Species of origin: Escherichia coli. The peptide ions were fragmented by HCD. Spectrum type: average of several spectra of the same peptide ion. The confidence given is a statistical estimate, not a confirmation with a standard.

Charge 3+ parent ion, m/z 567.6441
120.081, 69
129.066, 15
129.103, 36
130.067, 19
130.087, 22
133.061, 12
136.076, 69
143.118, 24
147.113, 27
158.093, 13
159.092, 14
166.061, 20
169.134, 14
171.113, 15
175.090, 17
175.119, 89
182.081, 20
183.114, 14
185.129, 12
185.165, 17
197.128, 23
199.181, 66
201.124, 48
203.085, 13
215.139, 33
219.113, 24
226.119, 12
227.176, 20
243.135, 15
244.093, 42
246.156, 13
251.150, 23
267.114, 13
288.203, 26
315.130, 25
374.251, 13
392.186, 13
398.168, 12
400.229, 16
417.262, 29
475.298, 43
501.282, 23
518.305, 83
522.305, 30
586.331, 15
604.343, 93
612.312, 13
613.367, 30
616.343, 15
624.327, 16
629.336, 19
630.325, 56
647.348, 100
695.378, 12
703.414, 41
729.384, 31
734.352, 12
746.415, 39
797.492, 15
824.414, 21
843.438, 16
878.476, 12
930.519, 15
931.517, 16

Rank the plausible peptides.
LIDQATAEIVET(+43.01)AKR - 0.99

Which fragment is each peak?
158.09 [y(1)-NH3], 175.12 [y(1)], 199.18 [a(2)], 227.18 [b(2)], 315.13 [internal DQA], 374.25 [y(3)], 501.28 [y(4)-NH3], 518.31 [y(4)], 616.34 [y(11)++], 629.34 [y(5)-H2O], 630.33 [y(5)-NH3], 647.35 [y(5)], 695.38 [b(7)-H2O], 729.38 [y(6)-NH3], 746.42 [y(6)], 824.41 [b(8)-H2O]